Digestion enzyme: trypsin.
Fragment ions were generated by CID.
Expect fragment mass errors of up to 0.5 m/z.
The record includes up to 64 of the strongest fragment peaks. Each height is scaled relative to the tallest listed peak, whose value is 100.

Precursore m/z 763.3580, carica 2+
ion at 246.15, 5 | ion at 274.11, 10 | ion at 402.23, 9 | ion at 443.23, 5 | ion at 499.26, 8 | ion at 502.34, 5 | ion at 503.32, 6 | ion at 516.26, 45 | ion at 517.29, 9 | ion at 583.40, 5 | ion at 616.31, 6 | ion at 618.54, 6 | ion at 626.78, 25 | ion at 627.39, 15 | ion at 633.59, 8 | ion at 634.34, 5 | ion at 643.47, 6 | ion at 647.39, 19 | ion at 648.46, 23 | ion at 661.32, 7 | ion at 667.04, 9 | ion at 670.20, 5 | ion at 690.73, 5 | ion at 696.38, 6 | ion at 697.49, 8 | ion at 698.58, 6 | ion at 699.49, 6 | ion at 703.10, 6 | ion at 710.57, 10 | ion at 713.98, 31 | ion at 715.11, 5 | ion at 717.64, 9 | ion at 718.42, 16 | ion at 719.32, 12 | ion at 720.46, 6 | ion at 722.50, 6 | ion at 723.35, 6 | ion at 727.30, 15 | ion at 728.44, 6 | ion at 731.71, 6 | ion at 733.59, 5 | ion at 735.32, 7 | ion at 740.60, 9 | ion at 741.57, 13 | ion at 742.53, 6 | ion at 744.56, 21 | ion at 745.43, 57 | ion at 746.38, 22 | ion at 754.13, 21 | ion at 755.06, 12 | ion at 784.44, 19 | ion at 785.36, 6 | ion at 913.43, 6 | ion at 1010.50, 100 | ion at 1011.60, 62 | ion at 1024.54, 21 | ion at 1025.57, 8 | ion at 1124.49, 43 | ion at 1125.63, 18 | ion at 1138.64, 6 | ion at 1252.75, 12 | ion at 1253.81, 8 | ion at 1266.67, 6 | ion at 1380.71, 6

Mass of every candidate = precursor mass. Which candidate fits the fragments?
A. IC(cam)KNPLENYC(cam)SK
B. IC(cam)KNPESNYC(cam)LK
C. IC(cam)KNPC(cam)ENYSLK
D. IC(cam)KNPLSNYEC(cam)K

B: IC(cam)KNPESNYC(cam)LK. Counting the matched b and y ions gives 9 for A, 15 for B, 11 for C and 9 for D.

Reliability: 99%
Identified fragments:
m/z 583.40: y4
m/z 697.49: y5
m/z 784.44: y6
m/z 913.43: y7
m/z 1010.50: y8
m/z 1124.49: y9
m/z 1252.75: y10
m/z 626.78: y10++
m/z 274.11: b2
m/z 402.23: b3
m/z 516.26: b4
m/z 1266.67: b10
m/z 499.26: b4-NH3
m/z 246.15: a2
m/z 754.13: p-H2O++
m/z 517.29: b4 13C
m/z 785.36: y6 13C
m/z 1011.60: y8 13C
m/z 1125.63: y9 13C
m/z 1253.81: y10 13C